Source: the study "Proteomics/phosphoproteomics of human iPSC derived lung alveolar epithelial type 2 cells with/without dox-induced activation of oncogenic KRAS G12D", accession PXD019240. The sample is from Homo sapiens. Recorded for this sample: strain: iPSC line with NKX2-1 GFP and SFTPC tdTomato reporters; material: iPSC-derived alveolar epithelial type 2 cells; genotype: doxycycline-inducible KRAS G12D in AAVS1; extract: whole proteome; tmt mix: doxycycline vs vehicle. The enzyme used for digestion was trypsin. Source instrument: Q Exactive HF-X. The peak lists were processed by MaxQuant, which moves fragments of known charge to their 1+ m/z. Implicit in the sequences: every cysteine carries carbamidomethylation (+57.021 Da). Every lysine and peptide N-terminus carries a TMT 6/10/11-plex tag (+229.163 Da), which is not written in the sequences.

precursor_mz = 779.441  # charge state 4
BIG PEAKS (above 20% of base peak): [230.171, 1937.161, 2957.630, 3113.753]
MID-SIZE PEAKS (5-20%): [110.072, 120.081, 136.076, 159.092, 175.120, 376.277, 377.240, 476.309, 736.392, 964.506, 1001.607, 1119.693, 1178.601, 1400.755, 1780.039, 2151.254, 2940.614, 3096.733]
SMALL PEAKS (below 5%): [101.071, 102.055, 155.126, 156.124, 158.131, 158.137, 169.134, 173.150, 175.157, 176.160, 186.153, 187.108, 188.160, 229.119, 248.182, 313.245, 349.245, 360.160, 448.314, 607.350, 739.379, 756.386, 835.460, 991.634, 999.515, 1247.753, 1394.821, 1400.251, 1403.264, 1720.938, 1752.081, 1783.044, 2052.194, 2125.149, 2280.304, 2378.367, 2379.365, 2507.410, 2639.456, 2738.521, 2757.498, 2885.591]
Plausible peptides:
  FVMEVEVDGQKFQGAGSNKK | near certain, 99%
Modified residues: only the fixed ones; Theoretical neutral mass: 3113.7355 Da; Intensity explained: 42%; Backbone bonds with an ion: 14 of 19; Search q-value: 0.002; From protein: Interleukin enhancer-binding factor 3 (ILF3, Q12906); Position in protein: 555-574; Observed mass: 3113.735 Da; Order taken from the database: G9-Q10, G14-A15, G16-K19
Annotated peaks: Imm-Q at 101.071, Imm-E at 102.055, Imm-F at 120.081, intact tag at 230.171, a1 at 349.245, internal VME at 360.160, y1 at 376.277, b1 at 377.240, a2 at 448.314, b2 at 476.309, b3 at 607.350, b4 at 736.392, b5 at 835.460, b6 at 964.506, y5 at 991.634, y7 at 1119.693, b8 at 1178.601, y8 at 1247.753, y9 at 1394.821, b11 at 1720.938, y10 at 1752.081, y12 at 1937.161, y13 at 2052.194, y14 at 2151.254, y15 at 2280.304, y16 at 2379.365, y18 at 2639.456, y19 at 2738.521